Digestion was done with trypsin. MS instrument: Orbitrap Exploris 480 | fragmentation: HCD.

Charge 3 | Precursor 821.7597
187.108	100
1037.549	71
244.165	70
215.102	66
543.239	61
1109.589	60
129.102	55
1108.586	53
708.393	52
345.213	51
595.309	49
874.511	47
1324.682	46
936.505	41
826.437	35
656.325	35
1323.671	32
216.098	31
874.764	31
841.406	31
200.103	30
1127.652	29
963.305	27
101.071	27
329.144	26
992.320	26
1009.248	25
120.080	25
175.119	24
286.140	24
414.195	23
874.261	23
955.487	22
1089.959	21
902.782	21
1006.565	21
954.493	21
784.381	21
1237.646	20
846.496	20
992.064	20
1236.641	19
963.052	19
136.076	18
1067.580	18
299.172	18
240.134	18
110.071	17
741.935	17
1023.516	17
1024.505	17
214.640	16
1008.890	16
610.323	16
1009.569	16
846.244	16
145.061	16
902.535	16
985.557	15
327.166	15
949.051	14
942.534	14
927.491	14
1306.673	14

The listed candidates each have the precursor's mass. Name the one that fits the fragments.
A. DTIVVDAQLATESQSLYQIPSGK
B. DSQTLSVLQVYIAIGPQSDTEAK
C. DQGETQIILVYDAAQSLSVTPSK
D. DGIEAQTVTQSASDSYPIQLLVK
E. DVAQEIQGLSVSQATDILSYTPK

Candidate E. b and y ions that find a matching peak: 0 for A, 0 for B, 0 for C, 1 for D and 17 for E.

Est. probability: 99%
Peaks accounted for: 101.071 = immonium Q, 129.102 = y1-H2O+, 136.076 = immonium Y, 187.108 = a2+, 200.103 = internal-AQ, 215.102 = b2+, 216.098 = internal-SQ, 244.165 = y2+, 286.140 = b3+, 299.172 = internal-VAQ, 329.144 = internal-AQE, 345.213 = y3+, 414.195 = b4+, 543.239 = b5+, 595.309 = y5+, 656.325 = b6+, 708.393 = y6+, 784.381 = b7+, 841.406 = b8+, 936.505 = y8+, 954.493 = b9+, 1023.516 = b10-H2O+, 1024.505 = b10-NH3+, 1037.549 = y9+, 1108.586 = y10+, 1109.589 = y10+ M+1, 1236.641 = y11+, 1237.646 = y11+ M+1, 1323.671 = y12+, 1324.682 = y12+ M+1